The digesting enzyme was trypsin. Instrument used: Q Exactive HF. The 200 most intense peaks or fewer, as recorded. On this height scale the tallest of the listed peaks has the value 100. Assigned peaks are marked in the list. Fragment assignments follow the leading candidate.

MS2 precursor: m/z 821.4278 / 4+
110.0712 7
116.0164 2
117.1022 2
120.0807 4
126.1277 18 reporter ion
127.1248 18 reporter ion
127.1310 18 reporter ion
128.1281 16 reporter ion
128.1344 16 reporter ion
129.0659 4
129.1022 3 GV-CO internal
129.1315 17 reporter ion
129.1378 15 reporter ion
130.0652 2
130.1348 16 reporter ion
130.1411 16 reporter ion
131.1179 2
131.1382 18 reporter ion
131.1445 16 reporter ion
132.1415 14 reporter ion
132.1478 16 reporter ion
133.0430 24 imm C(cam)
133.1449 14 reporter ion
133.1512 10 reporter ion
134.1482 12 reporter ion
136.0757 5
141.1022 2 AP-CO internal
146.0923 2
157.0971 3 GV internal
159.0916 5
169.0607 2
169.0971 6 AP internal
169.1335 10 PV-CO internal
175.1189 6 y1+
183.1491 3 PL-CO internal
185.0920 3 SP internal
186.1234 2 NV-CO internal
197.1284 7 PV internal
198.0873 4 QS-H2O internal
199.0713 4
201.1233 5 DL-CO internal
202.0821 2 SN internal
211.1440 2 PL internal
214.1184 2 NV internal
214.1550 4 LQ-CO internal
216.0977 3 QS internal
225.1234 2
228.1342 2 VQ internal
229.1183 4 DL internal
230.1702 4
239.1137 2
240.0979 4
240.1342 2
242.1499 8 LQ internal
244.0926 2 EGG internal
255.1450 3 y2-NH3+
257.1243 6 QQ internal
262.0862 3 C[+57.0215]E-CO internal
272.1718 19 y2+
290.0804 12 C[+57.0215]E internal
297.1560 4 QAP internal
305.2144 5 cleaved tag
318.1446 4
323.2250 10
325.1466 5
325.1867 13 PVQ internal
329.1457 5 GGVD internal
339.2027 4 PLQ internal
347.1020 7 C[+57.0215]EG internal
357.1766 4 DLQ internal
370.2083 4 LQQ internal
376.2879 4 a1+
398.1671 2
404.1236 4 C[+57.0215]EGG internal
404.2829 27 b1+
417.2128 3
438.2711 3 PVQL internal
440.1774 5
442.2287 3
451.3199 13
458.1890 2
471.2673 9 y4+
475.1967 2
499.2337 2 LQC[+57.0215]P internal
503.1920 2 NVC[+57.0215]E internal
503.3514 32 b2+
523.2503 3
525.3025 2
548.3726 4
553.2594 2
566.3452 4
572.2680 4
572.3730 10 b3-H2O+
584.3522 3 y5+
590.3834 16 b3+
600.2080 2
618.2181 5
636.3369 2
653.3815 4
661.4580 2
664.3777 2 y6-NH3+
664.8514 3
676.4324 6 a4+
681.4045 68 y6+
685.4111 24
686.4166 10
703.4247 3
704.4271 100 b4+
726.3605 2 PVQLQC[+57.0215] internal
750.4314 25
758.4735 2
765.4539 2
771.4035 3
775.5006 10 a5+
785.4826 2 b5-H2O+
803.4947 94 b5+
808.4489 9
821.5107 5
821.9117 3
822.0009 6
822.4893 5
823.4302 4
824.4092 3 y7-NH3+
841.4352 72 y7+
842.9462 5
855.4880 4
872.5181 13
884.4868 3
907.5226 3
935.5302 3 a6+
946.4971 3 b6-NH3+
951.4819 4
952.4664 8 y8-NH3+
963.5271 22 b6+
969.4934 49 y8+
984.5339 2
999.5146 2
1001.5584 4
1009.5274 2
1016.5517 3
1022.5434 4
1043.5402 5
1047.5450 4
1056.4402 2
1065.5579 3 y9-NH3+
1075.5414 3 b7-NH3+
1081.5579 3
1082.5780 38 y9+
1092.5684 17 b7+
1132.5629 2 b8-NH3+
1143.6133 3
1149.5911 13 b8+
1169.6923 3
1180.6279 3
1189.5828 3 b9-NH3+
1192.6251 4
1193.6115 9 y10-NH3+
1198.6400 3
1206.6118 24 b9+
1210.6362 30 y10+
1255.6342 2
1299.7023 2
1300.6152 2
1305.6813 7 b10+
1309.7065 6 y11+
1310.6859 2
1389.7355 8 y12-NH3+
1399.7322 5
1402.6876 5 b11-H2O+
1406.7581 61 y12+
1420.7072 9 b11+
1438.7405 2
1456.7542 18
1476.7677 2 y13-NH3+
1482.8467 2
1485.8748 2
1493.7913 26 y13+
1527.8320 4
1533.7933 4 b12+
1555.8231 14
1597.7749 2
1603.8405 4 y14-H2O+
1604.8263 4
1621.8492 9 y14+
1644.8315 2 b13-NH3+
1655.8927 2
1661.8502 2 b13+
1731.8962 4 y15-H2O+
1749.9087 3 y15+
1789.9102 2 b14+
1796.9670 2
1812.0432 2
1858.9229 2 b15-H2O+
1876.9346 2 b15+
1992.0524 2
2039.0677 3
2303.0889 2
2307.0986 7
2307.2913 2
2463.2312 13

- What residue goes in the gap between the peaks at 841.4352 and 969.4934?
  Difference 128.0582, in line with glutamine (Q) (residue mass 128.0586).

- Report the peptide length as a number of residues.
  Peptide length = 27 residues.

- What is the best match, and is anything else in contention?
  [+304.2071]-VVSNVC[+57.0215]EGGVDLQQSPVQLQC[+57.0215]PLQAPR (99%)

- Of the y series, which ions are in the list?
  y1, y2, y4, y5, y6, y7, y8, y9, y10, y11, y12, y13, y14 and y15.

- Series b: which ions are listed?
  b1, b2, b3, b4, b5, b6, b7, b8, b9, b10, b11, b12, b13, b14 and b15.